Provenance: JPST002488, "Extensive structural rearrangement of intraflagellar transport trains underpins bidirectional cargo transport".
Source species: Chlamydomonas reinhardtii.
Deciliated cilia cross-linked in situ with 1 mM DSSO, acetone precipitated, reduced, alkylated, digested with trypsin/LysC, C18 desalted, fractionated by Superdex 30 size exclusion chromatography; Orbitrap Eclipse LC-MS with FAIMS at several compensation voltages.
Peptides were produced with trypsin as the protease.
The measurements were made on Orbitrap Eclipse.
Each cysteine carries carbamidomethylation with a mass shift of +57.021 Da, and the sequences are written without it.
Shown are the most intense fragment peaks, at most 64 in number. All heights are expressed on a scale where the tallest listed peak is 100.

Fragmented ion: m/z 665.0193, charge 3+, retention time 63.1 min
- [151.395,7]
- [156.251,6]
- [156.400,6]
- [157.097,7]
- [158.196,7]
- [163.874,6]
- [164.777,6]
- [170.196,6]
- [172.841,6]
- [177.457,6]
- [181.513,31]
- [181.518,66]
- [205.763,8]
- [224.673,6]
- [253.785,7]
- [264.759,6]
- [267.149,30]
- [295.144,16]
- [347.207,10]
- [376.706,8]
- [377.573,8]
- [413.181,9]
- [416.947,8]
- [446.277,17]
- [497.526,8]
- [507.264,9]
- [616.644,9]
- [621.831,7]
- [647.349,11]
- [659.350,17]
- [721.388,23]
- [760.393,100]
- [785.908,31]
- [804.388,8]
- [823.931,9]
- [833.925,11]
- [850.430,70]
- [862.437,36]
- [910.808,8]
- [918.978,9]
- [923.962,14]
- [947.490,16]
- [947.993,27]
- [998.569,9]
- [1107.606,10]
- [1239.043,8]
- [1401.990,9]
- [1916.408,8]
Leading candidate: VGLGFPEWYDAGKVVVEK, high, 90%
Monoisotopic mass: 1992.0357 Da
Cleavages seen: 7 of 17
Annotation: b2 = 157.097, internal-PEW = 413.181, y11++ = 647.349, precursor-NH3+++ = 659.350, y14++ = 833.925, y15++ = 862.437, y16++ = 918.978, b17++ = 923.962, y17++ = 947.490, y17++ M+1 = 947.993, y10 = 1107.606